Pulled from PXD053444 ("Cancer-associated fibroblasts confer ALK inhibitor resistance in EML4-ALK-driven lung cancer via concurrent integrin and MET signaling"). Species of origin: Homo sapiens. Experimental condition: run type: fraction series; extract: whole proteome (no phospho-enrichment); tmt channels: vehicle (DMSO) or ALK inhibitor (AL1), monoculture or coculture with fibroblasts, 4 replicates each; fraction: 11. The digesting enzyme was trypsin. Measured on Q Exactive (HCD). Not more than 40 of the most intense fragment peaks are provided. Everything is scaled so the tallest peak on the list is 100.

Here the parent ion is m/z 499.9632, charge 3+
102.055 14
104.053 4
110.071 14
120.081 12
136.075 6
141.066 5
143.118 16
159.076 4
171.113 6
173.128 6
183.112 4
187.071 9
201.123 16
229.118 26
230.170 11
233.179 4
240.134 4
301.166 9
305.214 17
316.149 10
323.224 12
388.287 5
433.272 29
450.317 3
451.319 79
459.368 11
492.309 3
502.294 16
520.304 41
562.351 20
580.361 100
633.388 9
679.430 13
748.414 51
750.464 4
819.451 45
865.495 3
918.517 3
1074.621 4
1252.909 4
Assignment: [TMTpro]-QSLDAVEK[TMTpro] 99%
Modifications: a TMTpro tag on the N-terminus and a TMTpro tag on K8; Formula: C53[13C]14H114N12[15N]4O21; Mass error: -1.2 ppm; Bonds covered: 7 of 7; Protein match: Carnitine O-palmitoyltransferase 1, liver isoform (CPT1A, P50416); Taxon: Homo sapiens; Observed mass: 1496.868 Da; Order not fixed by the main ion series: none
Fragment annotation: y1 at 451.319, y2 at 580.361, y3 at 679.430, y4 at 750.464, y5 at 865.495, b1 at 433.272, b2 at 520.304, b3 at 633.388, b4 at 748.414, b5 at 819.451, b6 at 918.517, y2-18 at 562.351, b2-18 at 502.294, a2 at 492.309, internal AV-28 at 143.118, internal DA-28 at 159.076, internal AV at 171.113, internal SL-28 at 173.128, internal SL-18 at 183.112, internal DA at 187.071, internal SL at 201.123, internal LD at 229.118, internal SLD at 316.149, imm E at 102.055, cleaved tag at 305.214